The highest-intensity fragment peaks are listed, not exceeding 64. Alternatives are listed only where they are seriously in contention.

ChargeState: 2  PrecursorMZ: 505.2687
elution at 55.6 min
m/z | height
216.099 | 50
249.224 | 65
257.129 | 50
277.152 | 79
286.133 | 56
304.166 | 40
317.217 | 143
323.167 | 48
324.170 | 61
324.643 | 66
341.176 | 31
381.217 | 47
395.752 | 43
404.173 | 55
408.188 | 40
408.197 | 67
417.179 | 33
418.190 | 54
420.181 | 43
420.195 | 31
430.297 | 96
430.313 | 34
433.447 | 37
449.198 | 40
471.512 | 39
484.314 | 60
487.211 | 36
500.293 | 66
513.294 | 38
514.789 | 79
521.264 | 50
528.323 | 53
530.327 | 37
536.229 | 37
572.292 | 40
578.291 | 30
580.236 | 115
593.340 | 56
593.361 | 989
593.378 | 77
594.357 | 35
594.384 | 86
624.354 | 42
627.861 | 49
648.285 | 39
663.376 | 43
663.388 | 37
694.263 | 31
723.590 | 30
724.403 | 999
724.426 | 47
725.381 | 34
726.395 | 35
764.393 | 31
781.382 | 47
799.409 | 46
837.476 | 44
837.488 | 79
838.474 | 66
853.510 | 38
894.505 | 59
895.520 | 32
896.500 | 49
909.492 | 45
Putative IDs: {"N[Deamidated]GLMYILGK": "confident"}
Modified residues: deamidation on N1 | Cleavages seen: 6 of 8 | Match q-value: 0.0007 | Protein match: Ribose 1,5-bisphosphate isomerase (NEF87_003641, A0ABY6HXR0)
Peak labels: 724.403 (y6) | 593.361 (y5) | 317.217 (y3) | 580.236 (b5) | 430.297 (y4) | 277.152 (int(YI)) | 837.488 (y7) | 894.505 (y8) | 286.133 (b3) | 417.179 (b4)

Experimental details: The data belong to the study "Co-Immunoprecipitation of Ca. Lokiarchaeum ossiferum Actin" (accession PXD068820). The specimen is from Candidatus Lokiarchaeum ossiferum. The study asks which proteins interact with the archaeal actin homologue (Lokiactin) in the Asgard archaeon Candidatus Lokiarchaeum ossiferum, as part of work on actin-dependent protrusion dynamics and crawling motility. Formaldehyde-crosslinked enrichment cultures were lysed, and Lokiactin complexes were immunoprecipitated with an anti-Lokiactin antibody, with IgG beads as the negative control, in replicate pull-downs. The proteins underwent trypsin digestion. Note that the instrument was timsTOF HT.